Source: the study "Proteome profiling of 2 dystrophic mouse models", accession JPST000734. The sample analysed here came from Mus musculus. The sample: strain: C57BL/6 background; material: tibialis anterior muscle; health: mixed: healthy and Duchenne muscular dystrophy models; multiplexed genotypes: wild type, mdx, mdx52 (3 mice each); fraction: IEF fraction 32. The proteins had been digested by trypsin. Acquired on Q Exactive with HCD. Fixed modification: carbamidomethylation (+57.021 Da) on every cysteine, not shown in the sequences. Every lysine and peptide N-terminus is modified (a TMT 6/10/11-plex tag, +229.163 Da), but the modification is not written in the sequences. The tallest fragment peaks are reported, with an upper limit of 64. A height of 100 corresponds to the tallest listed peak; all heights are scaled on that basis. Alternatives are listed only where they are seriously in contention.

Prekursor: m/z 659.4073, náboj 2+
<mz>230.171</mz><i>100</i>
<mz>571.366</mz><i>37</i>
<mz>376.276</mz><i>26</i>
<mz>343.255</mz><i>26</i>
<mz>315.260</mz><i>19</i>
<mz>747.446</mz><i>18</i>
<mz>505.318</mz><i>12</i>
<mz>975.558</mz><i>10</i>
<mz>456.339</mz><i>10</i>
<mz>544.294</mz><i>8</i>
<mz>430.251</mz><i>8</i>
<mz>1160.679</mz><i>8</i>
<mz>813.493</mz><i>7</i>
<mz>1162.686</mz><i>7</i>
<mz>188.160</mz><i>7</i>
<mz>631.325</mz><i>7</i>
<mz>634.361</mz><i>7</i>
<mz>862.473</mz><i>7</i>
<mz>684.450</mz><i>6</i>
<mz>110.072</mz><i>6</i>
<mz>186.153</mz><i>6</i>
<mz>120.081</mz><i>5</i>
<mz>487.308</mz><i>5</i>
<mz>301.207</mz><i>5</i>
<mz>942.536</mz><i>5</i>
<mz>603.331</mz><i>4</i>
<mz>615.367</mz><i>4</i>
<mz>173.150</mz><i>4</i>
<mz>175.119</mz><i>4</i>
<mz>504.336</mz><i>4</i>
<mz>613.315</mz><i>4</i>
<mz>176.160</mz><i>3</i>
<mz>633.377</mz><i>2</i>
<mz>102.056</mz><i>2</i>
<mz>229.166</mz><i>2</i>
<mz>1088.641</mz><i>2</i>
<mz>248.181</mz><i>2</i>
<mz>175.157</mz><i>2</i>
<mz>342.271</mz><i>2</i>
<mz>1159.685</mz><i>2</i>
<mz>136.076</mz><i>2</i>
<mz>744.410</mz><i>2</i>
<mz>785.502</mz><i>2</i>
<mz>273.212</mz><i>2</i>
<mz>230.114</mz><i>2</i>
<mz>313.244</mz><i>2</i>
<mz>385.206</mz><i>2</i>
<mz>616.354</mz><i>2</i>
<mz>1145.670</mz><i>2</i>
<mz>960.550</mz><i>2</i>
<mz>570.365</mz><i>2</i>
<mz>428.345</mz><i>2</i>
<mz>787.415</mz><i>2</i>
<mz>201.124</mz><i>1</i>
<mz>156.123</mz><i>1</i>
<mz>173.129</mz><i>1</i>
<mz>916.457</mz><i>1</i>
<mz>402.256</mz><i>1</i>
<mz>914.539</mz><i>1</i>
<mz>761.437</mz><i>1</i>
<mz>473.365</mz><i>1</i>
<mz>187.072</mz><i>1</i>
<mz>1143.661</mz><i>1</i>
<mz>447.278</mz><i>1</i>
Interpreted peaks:
376.28: y1 +K
505.32: y2 +E
634.36: y3 +E
747.45: y4 +L
862.47: y5 +D
975.56: y6 +L
343.26: b1 +I
456.34: b2 +L
571.37: b3 +D
684.45: b4 +L
813.49: b5 +E
942.54: b6 +E
487.31: y2-H2O
616.35: y3-H2O
315.26: a1
428.35: a2
785.50: a5
914.54: a6
102.06: Imm-E
230.17: intact tag
Matches:
  ILDLEEK - 99%
Elemental formula: C54[13C]8H106N10[15N]2O18
Precursor mass error: +3.3 ppm
Matched intensity: 68%
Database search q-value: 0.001
Organism: Mus musculus
Precursor neutral mass: 1316.800 Da